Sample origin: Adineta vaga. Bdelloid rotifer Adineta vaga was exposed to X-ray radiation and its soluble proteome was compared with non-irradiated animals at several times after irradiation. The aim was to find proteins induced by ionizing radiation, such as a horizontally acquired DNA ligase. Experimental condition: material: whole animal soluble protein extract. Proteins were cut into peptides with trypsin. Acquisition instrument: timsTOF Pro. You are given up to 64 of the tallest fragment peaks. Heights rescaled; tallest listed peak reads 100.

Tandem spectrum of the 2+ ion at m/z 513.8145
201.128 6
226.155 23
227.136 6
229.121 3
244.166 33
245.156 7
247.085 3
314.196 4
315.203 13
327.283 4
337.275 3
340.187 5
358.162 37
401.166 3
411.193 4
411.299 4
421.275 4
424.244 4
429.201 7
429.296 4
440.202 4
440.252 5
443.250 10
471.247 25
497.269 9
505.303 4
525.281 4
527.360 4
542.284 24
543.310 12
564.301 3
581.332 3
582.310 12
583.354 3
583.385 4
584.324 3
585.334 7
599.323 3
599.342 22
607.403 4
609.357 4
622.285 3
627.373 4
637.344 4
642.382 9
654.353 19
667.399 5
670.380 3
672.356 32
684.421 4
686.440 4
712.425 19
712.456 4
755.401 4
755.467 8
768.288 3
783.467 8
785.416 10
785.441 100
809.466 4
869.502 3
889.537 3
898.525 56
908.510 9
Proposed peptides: {"KIIEDLAPK": "low, 50%", "KLIEDLAPK": "low, 50%"}
Matched peaks under the best match: 226.155 y2-H2O, 227.136 y2-NH3, 244.166 y2, 315.203 y3, 358.162 IED internal, 429.201 EDLA internal, 471.247 IIED internal, 505.303 p-NH3++, 543.310 y5, 581.332 b5-H2O, 582.310 b5-NH3, 599.342 b5, 654.353 y6-H2O, 672.356 y6, 712.425 b6, 755.467 a7, 783.467 b7, 785.441 y7, 898.525 y8